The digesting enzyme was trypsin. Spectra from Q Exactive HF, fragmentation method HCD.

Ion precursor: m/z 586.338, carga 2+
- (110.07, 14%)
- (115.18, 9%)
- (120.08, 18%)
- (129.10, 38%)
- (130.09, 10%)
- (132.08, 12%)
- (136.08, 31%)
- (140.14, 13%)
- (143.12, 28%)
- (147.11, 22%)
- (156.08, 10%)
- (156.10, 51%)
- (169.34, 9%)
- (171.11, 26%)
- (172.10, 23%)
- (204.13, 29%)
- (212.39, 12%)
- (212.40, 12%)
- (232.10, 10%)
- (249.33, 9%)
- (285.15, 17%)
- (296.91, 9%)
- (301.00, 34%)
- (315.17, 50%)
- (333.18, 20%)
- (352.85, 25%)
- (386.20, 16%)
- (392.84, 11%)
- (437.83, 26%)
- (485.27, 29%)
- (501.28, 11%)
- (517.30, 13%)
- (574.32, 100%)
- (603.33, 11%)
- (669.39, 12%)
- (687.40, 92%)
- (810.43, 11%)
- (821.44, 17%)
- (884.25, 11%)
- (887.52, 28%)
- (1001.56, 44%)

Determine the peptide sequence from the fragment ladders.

The 2+ precursor at m/z 586.338 corresponds to a neutral mass of 1170.661 Da.

y ions, from the C-terminus, starting at water plus a proton (19.018):
y1 147.11: +128.09 = K
y2 204.13: +57.02 = G
y3 333.18: +129.05 = E
y5 517.30: +184.12 = tentatively A + L/I, order unknown
y6 574.32: +57.02 = G
y7 687.40: +113.08 = L/I
y 887.52: +200.12 = tentatively L/I + S, or T + V, order unknown
y 1001.56: +114.04 = N
Last y ion to whole peptide (MH+): 170.11 = tentatively A + V, or G + L/I, order unknown

b-ion series, N-terminus onward, starting at 1.007 (a proton):
b2 171.11: +170.10 = tentatively A + V, or G + L/I, order unknown
b3 285.15: +114.04 = N
b 485.27: +200.12 = tentatively L/I + S, or T + V, order unknown

Partial sequence: (170.10 Da)N(200.12 Da)LG(184.12 Da)EGK. Read L as L or I.

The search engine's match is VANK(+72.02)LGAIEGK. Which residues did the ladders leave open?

The gap of 170.10 is VA, calculated 170.106.
The gap of 200.12 is K(+72.02), calculated 200.116.
The gap of 184.12 is AI, calculated 184.121.
Total: 1170.661 Da calculated, 1170.661 Da from the precursor.

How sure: fairly confident, 90%
Peak identities: 129.10 is y1-H2O | 130.09 is y1-NH3 | 143.12 is a2 | 147.11 is y1 | 171.11 is b2 | 204.13 is y2 | 285.15 is b3 | 315.17 is y3-H2O | 333.18 is y3 | 386.20 is internal ANK(+72.02) | 485.27 is b4 | 501.28 is y9++ | 517.30 is y5 | 574.32 is y6 | 669.39 is y7-H2O | 687.40 is y7 | 887.52 is y8 | 1001.56 is y9